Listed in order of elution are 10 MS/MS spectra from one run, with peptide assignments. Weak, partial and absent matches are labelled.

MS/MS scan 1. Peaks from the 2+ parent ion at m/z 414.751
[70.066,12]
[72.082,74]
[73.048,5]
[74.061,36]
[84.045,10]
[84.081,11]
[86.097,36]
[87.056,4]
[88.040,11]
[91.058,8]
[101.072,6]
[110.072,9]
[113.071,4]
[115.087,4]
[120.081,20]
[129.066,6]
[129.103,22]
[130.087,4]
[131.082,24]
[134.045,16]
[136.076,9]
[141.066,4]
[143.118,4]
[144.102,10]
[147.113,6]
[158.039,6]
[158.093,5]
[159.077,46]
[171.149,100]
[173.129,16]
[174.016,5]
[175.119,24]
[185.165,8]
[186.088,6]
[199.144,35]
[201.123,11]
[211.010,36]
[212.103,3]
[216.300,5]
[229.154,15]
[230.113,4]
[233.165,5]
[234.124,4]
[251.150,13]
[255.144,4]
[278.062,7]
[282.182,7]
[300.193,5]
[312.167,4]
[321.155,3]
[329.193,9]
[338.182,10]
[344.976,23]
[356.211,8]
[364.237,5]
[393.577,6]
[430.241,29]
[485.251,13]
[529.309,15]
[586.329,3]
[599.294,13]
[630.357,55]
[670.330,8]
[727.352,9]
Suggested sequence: VVTVTGPR (confidence 98%)
Chemical formula: C36H65N11O11
Monoisotopic mass: 827.4865 Da
From protein: Large ribosomal subunit protein uL6 alpha-beta domain-containing protein (Esi_0010_0136, D8LC26)
Residues: 24-31
Organism: Ectocarpus siliculosus
Measured neutral mass: 827.487 Da
Order not shown by the fragments: G6-P7
Fragment matches:
- 171.15: a2
- 72.08: imm V
- 630.36: y6
- 74.06: imm T
- 199.14: b2
- 430.24: y4
- 175.12: y1
- 173.13: int. VT-CO
- 529.31: y5
- 70.07: imm P
- 201.12: int. VT
- 329.19: y3
- 356.21: y7-H2O++
- 282.18: b3-H2O
- 300.19: b3
- 158.09: y1-NH3
- 255.14: y2-NH3
- 312.17: y3-NH3
Probable second peptide in the scan: TGANFYR, charge 2, m/z 414.70; its peaks: b2 159.08, b3 230.11, y2 338.18, y3 485.25, y4 599.29, y5 670.33, y6 727.35

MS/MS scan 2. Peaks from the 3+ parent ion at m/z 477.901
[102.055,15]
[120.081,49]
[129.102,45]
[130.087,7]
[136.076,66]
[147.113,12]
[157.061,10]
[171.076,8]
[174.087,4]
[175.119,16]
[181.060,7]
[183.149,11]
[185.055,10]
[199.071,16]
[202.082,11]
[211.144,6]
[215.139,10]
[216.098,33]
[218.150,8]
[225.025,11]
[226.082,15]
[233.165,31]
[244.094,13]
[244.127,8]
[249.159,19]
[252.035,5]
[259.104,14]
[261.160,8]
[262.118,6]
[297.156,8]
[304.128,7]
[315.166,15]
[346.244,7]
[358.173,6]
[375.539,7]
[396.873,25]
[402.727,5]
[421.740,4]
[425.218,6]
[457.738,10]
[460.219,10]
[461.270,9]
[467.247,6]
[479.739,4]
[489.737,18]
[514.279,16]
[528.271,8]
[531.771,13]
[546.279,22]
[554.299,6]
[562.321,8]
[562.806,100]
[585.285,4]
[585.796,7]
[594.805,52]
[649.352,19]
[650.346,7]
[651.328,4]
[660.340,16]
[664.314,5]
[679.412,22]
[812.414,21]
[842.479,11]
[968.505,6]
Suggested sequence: NEPLEEM[Oxidation]LRER (confidence 99%)
Chemical formula: C58H98N18O22S
Monoisotopic mass: 1430.6824 Da
From protein: Uncharacterized protein ycf54 (ycf54, D1J778)
Residues: 74-84
Organism: Ectocarpus siliculosus
Measured neutral mass: 1430.681 Da
Order not shown by the fragments: N1-E2, E6-E10
Fragment matches:
- 562.81: y9-CH4SO++
- 594.81: y9++
- 216.10: a2
- 396.87: y9+++
- 546.28: y8++
- 489.74: y7++
- 514.28: y8-CH4SO++
- 175.12: y1
- 226.08: b2-H2O
- 102.06: imm E
- 244.09: b2
- 457.74: y7-CH4SO++
- 585.80: y9-H2O++
- 425.22: y6++
Probable second peptide in the scan: LFNSGVYSTDKAK, charge 3, m/z 477.25; its peaks: y1 147.11, y2 218.15, b2 261.16, y3 346.24, y4 461.27, y5 562.32, y6 649.35, y7 812.41, y9 968.51

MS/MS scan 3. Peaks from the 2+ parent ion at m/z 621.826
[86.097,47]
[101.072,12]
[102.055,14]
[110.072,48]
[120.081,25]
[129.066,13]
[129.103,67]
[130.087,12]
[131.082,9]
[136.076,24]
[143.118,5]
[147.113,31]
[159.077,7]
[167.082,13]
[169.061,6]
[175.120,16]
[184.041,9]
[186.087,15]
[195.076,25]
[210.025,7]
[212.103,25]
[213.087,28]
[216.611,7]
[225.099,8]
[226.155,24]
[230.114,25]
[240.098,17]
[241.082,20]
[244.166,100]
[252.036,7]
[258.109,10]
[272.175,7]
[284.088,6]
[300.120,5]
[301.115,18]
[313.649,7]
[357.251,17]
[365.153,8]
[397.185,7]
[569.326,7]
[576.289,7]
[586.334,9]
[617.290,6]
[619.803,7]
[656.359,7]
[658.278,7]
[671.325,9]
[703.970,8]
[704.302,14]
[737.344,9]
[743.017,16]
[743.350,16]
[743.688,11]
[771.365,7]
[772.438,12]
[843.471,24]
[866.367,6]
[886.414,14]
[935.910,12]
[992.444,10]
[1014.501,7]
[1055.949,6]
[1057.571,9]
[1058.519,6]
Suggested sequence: GQDVASVVQSPR (confidence 90%)
Chemical formula: C51H87N17O19
Monoisotopic mass: 1241.6364 Da
From protein: ABC transporter-like (Esi_0120_0048, D7FIH0)
Residues: 729-740
Organism: Ectocarpus siliculosus
Measured neutral mass: 1241.637 Da
Order not shown by the fragments: G1-Q2, S6-V7, V8-S10
Fragment matches:
- 843.47: y8
- 301.12: b3
- 175.12: y1
- 186.09: b2
- 772.44: y7
- 101.07: imm Q
- 1057.57: y10
- 586.33: y5
- 272.18: y2
- 169.06: b2-NH3
- 284.09: b3-NH3

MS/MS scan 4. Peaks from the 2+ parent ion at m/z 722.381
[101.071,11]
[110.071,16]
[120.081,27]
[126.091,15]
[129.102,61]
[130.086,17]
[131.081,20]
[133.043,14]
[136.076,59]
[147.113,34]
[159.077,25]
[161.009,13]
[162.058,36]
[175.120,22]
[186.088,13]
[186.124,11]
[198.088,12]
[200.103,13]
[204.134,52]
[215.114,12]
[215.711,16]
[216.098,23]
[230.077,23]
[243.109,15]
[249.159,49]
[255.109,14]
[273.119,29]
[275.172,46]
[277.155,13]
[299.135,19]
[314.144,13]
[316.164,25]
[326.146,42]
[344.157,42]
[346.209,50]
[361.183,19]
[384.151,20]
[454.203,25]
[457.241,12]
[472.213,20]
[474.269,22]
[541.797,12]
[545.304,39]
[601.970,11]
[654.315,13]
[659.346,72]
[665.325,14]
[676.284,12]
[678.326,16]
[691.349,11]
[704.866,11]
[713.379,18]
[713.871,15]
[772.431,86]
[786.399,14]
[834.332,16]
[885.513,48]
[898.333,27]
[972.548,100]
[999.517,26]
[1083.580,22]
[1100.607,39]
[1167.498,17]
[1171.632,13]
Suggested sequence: TGGGAQSLLNAQAAGK (confidence 99%)
Chemical formula: C59H102N20O22
Monoisotopic mass: 1442.7478 Da
From protein: Uncharacterized protein (Esi_0174_0005, D8LGL1)
Residues: 671-686
Organism: Ectocarpus siliculosus
Measured neutral mass: 1442.747 Da
Order not shown by the fragments: T1-G2
Fragment matches:
- 972.55: y10
- 772.43: y8
- 659.35: y7
- 129.10: y1-H2O
- 204.13: y2
- 346.21: y4
- 885.51: y9
- 275.17: y3
- 326.15: b5-H2O
- 344.16: b5
- 545.30: y6
- 1100.61: y11
- 147.11: y1
- 273.12: b4
- 159.08: b2
- 454.20: b6-H2O
- 316.16: a5
- 216.10: b3
- 1083.58: y11-NH3
- 474.27: y5
- 131.08: a2
- 472.21: b6
- 713.38: prec-H2O++
- 130.09: y1-NH3
- 243.11: int. GGGA
- 713.87: prec-NH3++
- 255.11: b4-H2O
- 314.14: int. NAQ
- 186.09: int. NA
- 200.10: int. AQ
- 654.32: b8-H2O
- 457.24: y5-NH3
- 198.09: b3-H2O
- 541.80: y11-H2O++
- 186.12: y2-H2O
- 101.07: imm Q

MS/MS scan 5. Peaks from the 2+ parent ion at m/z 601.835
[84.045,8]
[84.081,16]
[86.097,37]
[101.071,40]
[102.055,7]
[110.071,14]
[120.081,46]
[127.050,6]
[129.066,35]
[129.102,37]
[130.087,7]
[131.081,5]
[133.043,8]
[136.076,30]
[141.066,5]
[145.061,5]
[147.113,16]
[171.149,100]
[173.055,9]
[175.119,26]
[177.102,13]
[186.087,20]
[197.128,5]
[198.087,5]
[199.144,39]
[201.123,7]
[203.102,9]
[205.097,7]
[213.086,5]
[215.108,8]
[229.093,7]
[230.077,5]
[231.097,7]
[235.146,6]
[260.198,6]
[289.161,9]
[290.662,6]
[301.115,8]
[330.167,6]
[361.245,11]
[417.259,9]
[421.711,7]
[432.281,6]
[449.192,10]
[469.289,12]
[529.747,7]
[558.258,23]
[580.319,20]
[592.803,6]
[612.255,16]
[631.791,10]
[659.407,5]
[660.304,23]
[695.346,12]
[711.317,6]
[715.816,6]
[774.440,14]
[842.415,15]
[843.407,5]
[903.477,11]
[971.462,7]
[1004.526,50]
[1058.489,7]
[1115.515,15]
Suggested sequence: VVTEDNLATIK (confidence 99%)
Chemical formula: C52H91N13O19
Monoisotopic mass: 1201.6554 Da
From protein: threonine synthase (TS, D8LN21)
Residues: 392-402
Organism: Ectocarpus siliculosus
Measured neutral mass: 1201.655 Da
Order not shown by the fragments: N6-L7
Fragment matches:
- 171.15: a2
- 1004.53: y9
- 199.14: b2
- 129.10: y1-H2O
- 86.10: imm L/I
- 147.11: y1
- 84.08: imm K-NH3
- 842.42: b8
- 774.44: y7
- 903.48: y8
- 361.25: y3
- 84.05: imm E-H2O
- 102.06: imm E
- 130.09: y1-NH3
- 330.17: int. VTE
- 432.28: y4
- 260.20: y2
- 659.41: y6

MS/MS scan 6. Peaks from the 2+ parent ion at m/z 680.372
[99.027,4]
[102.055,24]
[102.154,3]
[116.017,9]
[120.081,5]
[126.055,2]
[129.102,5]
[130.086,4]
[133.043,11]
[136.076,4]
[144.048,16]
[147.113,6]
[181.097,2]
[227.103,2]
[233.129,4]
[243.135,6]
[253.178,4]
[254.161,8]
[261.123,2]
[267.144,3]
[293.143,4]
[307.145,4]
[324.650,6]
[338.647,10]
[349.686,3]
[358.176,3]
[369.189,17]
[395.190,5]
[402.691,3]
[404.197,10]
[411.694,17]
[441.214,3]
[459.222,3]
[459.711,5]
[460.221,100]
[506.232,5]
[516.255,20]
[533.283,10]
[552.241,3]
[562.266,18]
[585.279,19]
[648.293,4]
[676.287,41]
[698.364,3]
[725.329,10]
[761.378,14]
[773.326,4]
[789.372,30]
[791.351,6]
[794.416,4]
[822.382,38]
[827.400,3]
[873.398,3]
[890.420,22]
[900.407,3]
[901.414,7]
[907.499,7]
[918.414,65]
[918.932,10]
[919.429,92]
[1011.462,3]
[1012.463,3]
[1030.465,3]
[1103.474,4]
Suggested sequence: NGPAILQVQTYR (confidence 60%)
Measured neutral mass: 1358.729 Da
Fragment matches:
- 907.50: y7
- 136.08: imm Y
- 794.42: y6

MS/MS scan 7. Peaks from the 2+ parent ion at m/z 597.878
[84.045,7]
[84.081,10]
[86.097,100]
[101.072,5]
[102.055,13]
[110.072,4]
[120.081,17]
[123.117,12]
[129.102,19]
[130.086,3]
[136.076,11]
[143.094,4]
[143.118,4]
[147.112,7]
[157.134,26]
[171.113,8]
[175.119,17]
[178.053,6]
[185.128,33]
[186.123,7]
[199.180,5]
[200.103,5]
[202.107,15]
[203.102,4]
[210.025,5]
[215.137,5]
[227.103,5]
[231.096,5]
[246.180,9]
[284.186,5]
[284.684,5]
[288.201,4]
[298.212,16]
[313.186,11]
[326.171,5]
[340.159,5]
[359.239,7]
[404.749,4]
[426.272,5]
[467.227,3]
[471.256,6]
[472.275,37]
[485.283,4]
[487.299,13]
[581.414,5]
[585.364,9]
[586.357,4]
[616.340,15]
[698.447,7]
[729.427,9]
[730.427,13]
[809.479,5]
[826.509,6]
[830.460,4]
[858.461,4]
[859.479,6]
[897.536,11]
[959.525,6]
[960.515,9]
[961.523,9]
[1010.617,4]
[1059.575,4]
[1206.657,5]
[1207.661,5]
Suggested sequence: ALLAQLLPEVK (confidence 99%)
Chemical formula: C56H99N13O15
Monoisotopic mass: 1193.7384 Da
From protein: Homoserine dehydrogenase (HSDH, D8LHG9)
Residues: 108-118
Organism: Ectocarpus siliculosus
Measured neutral mass: 1193.741 Da
Order not shown by the fragments: A1-L2, P8-E9
Fragment matches:
- 86.10: imm L/I
- 472.28: y4
- 185.13: b2
- 157.13: a2
- 129.10: y1-H2O
- 298.21: b3
- 102.06: imm E
- 313.19: int. LAQ
- 897.54: y8
- 84.08: imm K-NH3
- 585.36: y5
- 246.18: y2
- 84.05: imm E-H2O
- 147.11: y1
- 698.45: y6
- 826.51: y7
- 426.27: int. LLAQ
- 326.17: int. PEV
- 809.48: y7-NH3
- 227.10: int. PE
- 101.07: imm Q
- 200.10: int. AQ
- 1010.62: y9
- 404.75: y7-H2O++
- 130.09: y1-NH3
Probable second peptide in the scan: IGDGKIFVTELEQAIR, charge 3, m/z 597.00; its peaks: b2 171.11, y1 175.12, y2 288.20, y3 359.24, b5 471.26, y4 487.30, y5 616.34, y6 729.43, y7 858.46

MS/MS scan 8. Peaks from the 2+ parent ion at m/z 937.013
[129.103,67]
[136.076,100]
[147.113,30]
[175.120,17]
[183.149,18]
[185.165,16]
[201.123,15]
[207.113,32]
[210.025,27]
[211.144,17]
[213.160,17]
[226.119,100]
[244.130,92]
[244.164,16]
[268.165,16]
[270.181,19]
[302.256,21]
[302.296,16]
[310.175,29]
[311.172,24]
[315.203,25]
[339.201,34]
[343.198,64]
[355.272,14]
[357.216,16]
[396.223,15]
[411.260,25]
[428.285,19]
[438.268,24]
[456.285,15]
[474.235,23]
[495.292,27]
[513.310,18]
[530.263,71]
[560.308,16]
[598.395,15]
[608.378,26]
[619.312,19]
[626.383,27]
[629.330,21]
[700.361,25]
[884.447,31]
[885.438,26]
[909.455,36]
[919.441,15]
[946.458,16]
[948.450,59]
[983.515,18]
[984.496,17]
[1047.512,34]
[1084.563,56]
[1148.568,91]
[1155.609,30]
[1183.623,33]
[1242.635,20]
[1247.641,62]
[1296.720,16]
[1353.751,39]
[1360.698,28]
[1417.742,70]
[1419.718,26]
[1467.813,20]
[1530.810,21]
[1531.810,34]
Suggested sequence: GSVVLGLVTVTM[Oxidation]AVGYYK (confidence 99%)
Chemical formula: C86H141N19O25S
Monoisotopic mass: 1872.0067 Da
From protein: NADH dehydrogenase [ubiquinone] 1 alpha subcomplex subunit 13 (Esi_0035_0036, D7FYS9)
Residues: 37-54
Organism: Ectocarpus siliculosus
Measured neutral mass: 1872.011 Da
Order not shown by the fragments: G1-V3, T11-M12, G15-Y16
Fragment matches:
- 136.08: imm Y
- 226.12: b3-H2O
- 244.13: b3
- 1148.57: y10
- 530.26: y4
- 1417.74: y13
- 129.10: y1-H2O
- 343.20: b4
- 1247.64: y11
- 948.45: y8
- 1084.56: y10-CH4SO
- 1047.51: y9
- 1531.81: y14 13C
- 884.45: y8-CH4SO
- 147.11: y1
- 310.18: y2
- 1360.70: y12
- 495.29: b6-H2O
- 626.38: b7
- 608.38: b7-H2O
- 700.36: y6
- 315.20: a4
- 438.27: b5-H2O
- 1530.81: y14
- 629.33: y5
- 270.18: int. VLG
- 428.29: a5
- 513.31: b6
- 983.52: y9-CH4SO
- 213.16: int. VL
- 185.17: int. VL-CO
- 1296.72: y12-CH4SO
- 201.12: int. VT
- 456.29: b5
- 598.40: a7

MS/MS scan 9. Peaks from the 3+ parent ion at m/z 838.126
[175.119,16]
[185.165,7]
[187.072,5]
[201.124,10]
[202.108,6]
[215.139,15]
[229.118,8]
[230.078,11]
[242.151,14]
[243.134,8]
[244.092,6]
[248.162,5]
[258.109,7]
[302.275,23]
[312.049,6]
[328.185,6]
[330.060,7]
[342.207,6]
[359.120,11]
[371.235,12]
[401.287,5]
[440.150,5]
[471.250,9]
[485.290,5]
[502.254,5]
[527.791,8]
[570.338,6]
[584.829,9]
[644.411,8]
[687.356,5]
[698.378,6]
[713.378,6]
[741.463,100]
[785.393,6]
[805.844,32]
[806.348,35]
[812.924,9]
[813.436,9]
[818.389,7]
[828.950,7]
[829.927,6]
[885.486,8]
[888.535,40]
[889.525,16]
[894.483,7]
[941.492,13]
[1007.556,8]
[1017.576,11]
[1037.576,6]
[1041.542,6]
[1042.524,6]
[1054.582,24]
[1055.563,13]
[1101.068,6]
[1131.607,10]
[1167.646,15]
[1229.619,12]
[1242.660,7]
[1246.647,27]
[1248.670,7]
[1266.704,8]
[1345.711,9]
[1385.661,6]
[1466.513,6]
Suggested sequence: LQEDKVLDLLVDNEFPGSVLIR (confidence 99%)
Chemical formula: C113H186N28O36
Monoisotopic mass: 2511.3585 Da
From protein: C2 domain-containing protein (Esi_0145_0010, D8LF87)
Residues: 1108-1129
Organism: Ectocarpus siliculosus
Measured neutral mass: 2511.356 Da
Order not shown by the fragments: L1-Q2, E3-V6, L7-D8, G17-V19
Fragment matches:
- 741.46: y7
- 888.54: y8
- 1246.65: y11
- 1054.58: b9
- 175.12: y1
- 1167.65: b10
- 242.15: b2
- 941.49: b8
- 371.24: y7++
- 1229.62: y11-NH3
- 1017.58: y9
- 230.08: int. DN
- 359.12: int. DNE
- 1131.61: y10
- 201.12: int. LD-CO
- 471.25: b8++
- 812.92: b14++
- 1345.71: y12
- 644.41: y6
- 229.12: int. LD
- 527.79: b9++
- 258.11: int. QE
- 244.09: int. NE
- 328.19: int. VLD
- 713.38: b6
- 401.29: y3

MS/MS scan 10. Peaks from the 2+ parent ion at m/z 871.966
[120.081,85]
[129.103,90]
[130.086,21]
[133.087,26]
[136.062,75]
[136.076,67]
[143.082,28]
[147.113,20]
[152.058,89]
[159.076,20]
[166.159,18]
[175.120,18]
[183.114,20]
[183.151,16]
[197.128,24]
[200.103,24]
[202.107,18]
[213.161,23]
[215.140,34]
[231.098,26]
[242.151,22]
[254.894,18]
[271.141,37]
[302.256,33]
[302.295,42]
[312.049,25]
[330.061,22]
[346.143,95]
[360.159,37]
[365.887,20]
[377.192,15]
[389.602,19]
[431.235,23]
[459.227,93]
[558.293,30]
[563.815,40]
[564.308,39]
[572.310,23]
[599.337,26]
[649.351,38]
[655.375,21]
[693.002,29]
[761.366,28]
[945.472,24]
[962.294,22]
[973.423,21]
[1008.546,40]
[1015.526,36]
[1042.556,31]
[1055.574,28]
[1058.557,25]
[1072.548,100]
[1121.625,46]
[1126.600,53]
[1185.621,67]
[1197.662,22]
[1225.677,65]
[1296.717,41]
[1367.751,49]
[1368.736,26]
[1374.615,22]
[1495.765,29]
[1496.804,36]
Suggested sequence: VDMLVIGGGM[Oxidation]VFTFLK (confidence 90%)
Chemical formula: C81H131N17O21S2
Monoisotopic mass: 1741.9147 Da
From protein: Phosphoglycerate kinase (PGK, D8LEV5)
Residues: 302-317
Organism: Ectocarpus siliculosus
Measured neutral mass: 1741.917 Da
Order not shown by the fragments: V1-M3, G8-V11, F12-L15
Fragment matches:
- 1072.55: y10
- 346.14: b3
- 459.23: b4
- 129.10: y1-H2O
- 120.08: imm F
- 1185.62: y11
- 1008.55: y10-CH4SO
- 360.16: int. DML
- 1015.53: y9
- 558.29: b5
- 130.09: y1-NH3
- 655.38: y5
- 147.11: y1

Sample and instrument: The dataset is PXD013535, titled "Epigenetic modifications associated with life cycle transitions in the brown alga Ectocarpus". The sample was prepared from Ectocarpus siliculosus. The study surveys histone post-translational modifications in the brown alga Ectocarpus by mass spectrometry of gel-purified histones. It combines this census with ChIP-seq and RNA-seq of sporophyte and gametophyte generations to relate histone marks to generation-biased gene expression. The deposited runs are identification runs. Sample details: strain: Ec32; material: histones from isolated nuclei; extract: acid-extracted histones, SDS-PAGE gel band, protease digest. The protease here was trypsin. Instrument: Q Exactive HF-X, HCD.